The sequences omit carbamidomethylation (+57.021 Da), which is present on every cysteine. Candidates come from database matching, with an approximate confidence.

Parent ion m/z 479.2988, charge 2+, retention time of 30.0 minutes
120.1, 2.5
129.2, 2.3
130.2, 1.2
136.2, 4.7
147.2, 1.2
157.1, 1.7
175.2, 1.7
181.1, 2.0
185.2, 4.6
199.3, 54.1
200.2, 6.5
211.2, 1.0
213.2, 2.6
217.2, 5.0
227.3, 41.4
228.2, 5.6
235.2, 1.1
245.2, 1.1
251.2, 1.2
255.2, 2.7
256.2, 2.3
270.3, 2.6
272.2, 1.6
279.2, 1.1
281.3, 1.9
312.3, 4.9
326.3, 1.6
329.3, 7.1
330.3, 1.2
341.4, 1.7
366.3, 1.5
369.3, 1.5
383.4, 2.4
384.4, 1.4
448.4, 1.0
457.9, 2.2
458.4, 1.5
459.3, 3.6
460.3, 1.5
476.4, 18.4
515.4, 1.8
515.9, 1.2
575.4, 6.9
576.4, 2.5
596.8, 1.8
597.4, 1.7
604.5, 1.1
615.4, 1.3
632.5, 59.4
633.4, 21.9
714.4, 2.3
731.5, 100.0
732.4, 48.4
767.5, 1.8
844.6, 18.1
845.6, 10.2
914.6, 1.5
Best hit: ILVGVFGPR (99%)
Mods: none; Theoretical neutral mass: 956.5807 Da; Error: +2.4 ppm; Matched intensity: 83%; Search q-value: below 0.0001; Protein match: Exosome complex component Rrp41 (rrp41, A9A5C9); Taxon: Nitrosopumilus maritimus; Observed mass: 956.583 Da
Fragment assignments: 329.3 is y3+, 476.4 is y4+, 575.4 is y5+, 632.5 is y6+, 731.5 is y7+, 844.6 is y8+, 227.3 is b2+, 383.4 is b4+, 255.2 is y2-NH3+, 312.3 is y3-NH3+, 459.3 is y4-NH3+, 199.3 is a2+, 120.1 is imm(F), 460.3 is y4-NH3+ isotope, 576.4 is y5+ isotope, 633.4 is y6+ isotope, 732.4 is y7+ isotope, 845.6 is y8+ isotope

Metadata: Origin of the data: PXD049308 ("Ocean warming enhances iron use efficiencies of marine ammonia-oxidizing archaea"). The sample under study is from Nitrosopumilus maritimus SCM1. The proteins had been digested by trypsin. Instrument | Orbitrap Fusion. MS2 resolution: low (0.5 m/z tolerance).